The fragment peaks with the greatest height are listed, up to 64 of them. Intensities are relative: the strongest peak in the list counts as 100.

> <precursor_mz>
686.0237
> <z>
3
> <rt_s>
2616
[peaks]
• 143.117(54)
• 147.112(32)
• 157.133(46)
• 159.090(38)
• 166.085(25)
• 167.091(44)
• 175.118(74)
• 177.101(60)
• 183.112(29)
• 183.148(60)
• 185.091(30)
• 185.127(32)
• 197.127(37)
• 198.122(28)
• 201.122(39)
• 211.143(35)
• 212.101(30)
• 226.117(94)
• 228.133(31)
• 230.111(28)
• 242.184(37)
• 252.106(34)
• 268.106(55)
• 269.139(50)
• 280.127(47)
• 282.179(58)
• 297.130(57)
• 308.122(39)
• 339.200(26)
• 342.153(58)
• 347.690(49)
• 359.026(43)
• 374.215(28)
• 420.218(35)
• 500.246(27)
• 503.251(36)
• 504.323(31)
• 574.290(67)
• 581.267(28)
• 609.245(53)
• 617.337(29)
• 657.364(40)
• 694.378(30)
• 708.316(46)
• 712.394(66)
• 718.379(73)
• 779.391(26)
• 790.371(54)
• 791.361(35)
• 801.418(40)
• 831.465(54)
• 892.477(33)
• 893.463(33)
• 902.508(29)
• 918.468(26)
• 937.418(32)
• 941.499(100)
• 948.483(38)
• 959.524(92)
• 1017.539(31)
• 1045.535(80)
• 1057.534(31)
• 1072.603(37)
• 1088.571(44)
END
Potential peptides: not identified
Precursor neutral mass: 2055.049 Da

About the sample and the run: Sample details: genotype: wild type. Enzymatic digestion was performed using trypsin. These are HCD spectra.